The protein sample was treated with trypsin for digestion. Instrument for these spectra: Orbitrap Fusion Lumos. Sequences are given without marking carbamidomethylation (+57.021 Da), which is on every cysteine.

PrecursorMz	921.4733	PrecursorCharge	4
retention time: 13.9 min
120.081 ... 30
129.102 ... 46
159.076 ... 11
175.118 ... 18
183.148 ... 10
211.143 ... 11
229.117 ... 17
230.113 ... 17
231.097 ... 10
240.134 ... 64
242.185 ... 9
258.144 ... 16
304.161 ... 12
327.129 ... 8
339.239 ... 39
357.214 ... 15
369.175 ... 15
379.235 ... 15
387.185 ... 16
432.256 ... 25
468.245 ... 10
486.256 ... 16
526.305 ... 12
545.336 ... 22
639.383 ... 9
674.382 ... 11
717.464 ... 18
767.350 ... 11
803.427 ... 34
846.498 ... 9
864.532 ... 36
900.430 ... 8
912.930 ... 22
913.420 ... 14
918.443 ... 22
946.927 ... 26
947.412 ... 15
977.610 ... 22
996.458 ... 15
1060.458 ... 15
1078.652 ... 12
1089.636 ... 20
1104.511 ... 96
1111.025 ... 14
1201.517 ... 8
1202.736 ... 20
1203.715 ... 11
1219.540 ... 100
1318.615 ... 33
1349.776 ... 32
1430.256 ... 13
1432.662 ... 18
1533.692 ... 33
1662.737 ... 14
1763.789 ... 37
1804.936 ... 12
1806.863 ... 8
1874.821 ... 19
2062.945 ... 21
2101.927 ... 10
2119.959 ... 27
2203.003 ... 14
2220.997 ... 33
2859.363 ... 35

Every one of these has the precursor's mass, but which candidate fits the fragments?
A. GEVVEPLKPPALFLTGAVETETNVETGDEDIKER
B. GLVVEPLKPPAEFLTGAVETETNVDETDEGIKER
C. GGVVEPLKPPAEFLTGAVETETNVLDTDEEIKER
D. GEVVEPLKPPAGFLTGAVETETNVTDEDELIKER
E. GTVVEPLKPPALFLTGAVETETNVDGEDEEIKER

Candidate E. Matched b and y ion counts: 4 for A, 4 for B, 7 for C, 4 for D and 30 for E.

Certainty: high, 99%
Peaks accounted for:
imm(F)	120.081
b2	159.076
y1	175.118
internal PL-CO	183.148
internal PL	211.143
internal VE	229.117
internal TGA	230.113
internal ET	231.097
b3-H2O	240.134
internal LK	242.185
b3	258.144
y2	304.161
internal PLK	339.239
b4	357.214
internal PPAL	379.235
y3	432.256
b5-H2O	468.245
b5	486.256
internal PPALF	526.305
y4	545.336
internal PPALFL	639.383
y5	674.382
y13 2+	767.350
y6	803.427
b17 2+	846.498
y7-H2O	900.430
y7	918.443
y16 2+	946.927
y17 2+	996.458
b11	1089.636
y9	1104.511
y20 2+	1111.025
y10-H2O	1201.517
b12	1202.736
y10	1219.540
y11	1318.615
b13	1349.776
y12	1432.662
y13	1533.692
y14	1662.737
y15	1763.789
y33-NH3 2+	1804.936
y16-H2O	1874.821
y18	2062.945
y19-H2O	2101.927
y19	2119.959
y20-H2O	2203.003
y20	2220.997
y26	2859.363